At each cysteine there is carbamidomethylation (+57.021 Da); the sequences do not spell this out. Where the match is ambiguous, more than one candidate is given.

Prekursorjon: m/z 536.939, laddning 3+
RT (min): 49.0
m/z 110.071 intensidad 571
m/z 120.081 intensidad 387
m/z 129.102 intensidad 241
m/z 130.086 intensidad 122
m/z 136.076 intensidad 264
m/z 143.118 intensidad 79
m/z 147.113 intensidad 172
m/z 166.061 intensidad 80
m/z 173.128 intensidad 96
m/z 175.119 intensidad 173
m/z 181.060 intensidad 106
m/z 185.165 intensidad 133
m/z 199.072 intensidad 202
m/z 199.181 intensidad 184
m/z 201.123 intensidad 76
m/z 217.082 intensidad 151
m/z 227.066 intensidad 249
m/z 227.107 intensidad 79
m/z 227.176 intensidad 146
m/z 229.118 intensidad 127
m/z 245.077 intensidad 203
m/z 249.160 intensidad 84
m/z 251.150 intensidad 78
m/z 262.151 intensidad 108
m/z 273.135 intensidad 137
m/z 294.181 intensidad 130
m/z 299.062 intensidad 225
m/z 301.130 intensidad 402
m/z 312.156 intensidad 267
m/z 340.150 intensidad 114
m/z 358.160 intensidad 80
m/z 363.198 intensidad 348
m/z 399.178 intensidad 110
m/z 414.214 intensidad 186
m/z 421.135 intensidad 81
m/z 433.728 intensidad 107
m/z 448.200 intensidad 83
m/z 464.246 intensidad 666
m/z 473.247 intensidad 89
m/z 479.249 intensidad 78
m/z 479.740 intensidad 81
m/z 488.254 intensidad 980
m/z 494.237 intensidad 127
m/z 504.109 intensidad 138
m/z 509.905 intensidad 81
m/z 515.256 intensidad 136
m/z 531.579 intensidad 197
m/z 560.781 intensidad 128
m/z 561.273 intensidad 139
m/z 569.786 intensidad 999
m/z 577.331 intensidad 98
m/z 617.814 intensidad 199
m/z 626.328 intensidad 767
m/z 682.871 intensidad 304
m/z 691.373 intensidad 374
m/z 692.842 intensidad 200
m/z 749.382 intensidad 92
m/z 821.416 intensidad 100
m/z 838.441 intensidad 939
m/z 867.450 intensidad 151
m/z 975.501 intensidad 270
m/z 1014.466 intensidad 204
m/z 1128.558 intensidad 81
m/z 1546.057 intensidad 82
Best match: EDILYHFNLTTSR
Reliability: confident
Competing matches: none close
Modifications: none
Elemental formula: C72H109N19O23
Calculated monoisotopic mass: 1607.7944 Da
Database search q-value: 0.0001
Protein match: Uridine phosphorylase 1 (UPP1, Q16831)
Residues: 31-43
Species: Homo sapiens
Residues the ladder does not order: E1-D2
Peak labels: 175.119 = y1 | 262.151 = y2 | 363.198 = y3 | 464.246 = y4 | 577.331 = y5 | 691.373 = y6 | 838.441 = y7 | 975.501 = y8 | 488.254 = y8^2 | 569.786 = y9^2 | 626.328 = y10^2 | 682.871 = y11^2 | 245.077 = b2 | 358.160 = b3 | 821.416 = y7-NH3 | 479.249 = y8-H2O^2 | 479.740 = y8-NH3^2 | 560.781 = y9-H2O^2 | 561.273 = y9-NH3^2 | 617.814 = y10-NH3^2 | 227.066 = b2-H2O | 340.150 = b3-H2O | 1014.466 = b8-H2O | 217.082 = a2 | 199.181 = int. IL-CO | 201.123 = int. DI-CO | 227.176 = int. IL | 229.118 = int. DI | 273.135 = int. YH-CO | 301.130 = int. YH | 399.178 = int. HFN | 414.214 = int. LYH | 448.200 = int. YHF | 110.071 = immonium H | 120.081 = immonium F | 136.076 = immonium Y

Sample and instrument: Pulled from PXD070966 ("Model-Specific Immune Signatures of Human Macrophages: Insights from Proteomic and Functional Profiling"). Source organism: Homo sapiens. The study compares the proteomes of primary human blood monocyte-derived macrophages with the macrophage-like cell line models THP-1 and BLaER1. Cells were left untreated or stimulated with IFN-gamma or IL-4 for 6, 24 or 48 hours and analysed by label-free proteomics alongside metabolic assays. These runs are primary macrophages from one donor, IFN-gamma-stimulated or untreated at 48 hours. Sample conditions: material: PBMC-derived macrophages; treatment: untreated; time: 48 h; medium: RPMI-1640 with 5% human serum and M-CSF. Proteins were subjected to digestion with trypsin. Tandem mass spectra were obtained on Orbitrap Exploris 480 by means of HCD fragmentation.